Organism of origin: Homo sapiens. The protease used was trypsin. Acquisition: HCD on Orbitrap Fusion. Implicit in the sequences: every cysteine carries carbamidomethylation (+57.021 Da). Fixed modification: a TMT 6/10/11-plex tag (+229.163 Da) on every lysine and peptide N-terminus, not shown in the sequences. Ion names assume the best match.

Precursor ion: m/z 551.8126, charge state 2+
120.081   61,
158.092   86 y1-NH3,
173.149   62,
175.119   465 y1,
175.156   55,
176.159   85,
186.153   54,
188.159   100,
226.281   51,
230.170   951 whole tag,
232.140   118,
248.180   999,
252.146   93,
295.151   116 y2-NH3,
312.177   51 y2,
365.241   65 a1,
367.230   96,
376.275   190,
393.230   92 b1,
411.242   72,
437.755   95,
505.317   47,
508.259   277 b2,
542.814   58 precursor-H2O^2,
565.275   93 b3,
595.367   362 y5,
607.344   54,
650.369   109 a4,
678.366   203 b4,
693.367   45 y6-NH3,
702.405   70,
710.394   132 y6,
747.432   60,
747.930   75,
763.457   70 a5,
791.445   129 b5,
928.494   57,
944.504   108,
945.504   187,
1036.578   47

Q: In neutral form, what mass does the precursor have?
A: By the relation M = (m/z − 1.00728) × 2, M is 1101.611 Da.

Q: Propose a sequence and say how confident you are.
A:
#1 YN(+0.98)GLIHR (secure, 99%)

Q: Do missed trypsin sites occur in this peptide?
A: None present.

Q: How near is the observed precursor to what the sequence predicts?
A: Referenced to the computed m/z of 551.8140, the error is -2.5 ppm.

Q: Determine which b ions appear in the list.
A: b1, b2, b3, b4 and b5.

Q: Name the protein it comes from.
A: Large ribosomal subunit protein eL28 (RPL28, P46779), residues 40 to 46.